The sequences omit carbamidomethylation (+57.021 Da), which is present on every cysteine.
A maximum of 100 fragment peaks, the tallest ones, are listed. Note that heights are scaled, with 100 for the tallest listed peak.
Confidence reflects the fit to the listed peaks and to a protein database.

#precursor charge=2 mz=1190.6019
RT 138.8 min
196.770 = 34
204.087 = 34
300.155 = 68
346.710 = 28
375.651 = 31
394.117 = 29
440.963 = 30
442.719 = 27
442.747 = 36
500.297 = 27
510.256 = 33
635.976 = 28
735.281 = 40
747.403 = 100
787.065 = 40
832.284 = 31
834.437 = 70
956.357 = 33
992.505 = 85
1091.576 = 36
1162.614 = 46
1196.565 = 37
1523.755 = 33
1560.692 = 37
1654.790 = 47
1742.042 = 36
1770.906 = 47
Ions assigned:
747.40	y6+
834.44	y7+ +S
992.51	y9+ +SA
1091.58	y10+ +V
1162.61	y11+ +A
1654.79	y15+
300.16	b3+ +EVA
510.26	b5-H2O+
Suggested sequence: EVALDVVDTEFAVSASPEVFQK
Probability: 90%
Alternative assignments: -
Mods: none | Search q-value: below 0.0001 | Order not shown by the fragments: E1-A3, L4-V7, D8-F11, S14-A15, P17-K22

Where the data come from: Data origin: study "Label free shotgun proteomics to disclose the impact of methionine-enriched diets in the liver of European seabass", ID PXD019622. Sample source (organism): Dicentrarchus labrax. Experimental condition: material: liver; time: 85 days of feeding. Protein digestion was performed with trypsin. Mass spectrometer used: Q Exactive.